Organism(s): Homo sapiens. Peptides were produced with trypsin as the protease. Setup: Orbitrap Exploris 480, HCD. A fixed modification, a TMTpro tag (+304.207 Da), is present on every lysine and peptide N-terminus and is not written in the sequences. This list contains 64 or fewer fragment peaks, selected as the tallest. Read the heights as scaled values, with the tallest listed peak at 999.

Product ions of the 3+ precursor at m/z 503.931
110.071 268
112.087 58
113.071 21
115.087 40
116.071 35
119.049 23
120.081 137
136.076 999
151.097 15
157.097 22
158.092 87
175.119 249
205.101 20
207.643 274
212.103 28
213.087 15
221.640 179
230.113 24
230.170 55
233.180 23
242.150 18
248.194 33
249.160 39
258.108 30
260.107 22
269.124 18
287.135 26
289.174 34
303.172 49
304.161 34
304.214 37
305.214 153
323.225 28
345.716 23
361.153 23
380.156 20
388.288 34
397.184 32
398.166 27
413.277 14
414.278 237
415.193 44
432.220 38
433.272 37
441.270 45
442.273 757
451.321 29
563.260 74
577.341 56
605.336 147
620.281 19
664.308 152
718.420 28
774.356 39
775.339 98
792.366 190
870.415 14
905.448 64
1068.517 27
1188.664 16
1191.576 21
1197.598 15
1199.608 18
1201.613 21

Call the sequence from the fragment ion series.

Precursor m/z = 503.931, charge = 3+, neutral mass = 1508.771 Da.

y series from the C-terminal end, starting value H2O + H+ (19.018):
y1 175.119: +156.101 = R
y2 304.161: +129.042 = E
y3 432.220: +128.059 = Q
y4 563.260: +131.040 = M
y5 664.308: +101.048 = T
y6 792.366: +128.058 = Q
y7 905.448: +113.082 = L/I
y8 1068.517: +163.069 = Y
Remainder from the last y ion to MH+: 441.26 = H with the terminal +304.21

Stepping through the b ions from the N-terminus, beginning from a proton (1.007):
b1 442.273: +441.266 = H with the terminal +304.21
b2 605.336: +163.063 = Y
b3 718.420: +113.084 = L/I

It matches HYIQTMQER, which is 1508.773 Da by calculation. The steps do not tell L from I, so the letters chosen there are not shown by the ladders.

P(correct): 99%
Annotation: {"y(1)": 175.119, "y(2)": 304.161, "y(3)": 432.220, "y(4)": 563.260, "y(5)": 664.308, "y(6)": 792.366, "y(7)": 905.448, "y(8)": 1068.517, "b(1)": 442.273, "b(1)^2": 221.640, "b(2)": 605.336, "b(2)^2": 303.172, "b(3)": 718.420, "y(1)-NH3": 158.092, "y(2)-NH3": 287.135, "y(3)-NH3": 415.193, "y(6)-H2O": 774.356, "y(6)-NH3": 775.339, "a(1)": 414.278, "a(2)": 577.341, "int. QT-H2O": 212.103, "int. QT": 230.113, "int. IQ": 242.150, "int. QE": 258.108, "int. MQ": 260.107, "int. QTM": 361.153, "imm. H": 110.071, "imm. R-NH3": 112.087, "imm. Y": 136.076, "whole tag": 305.214}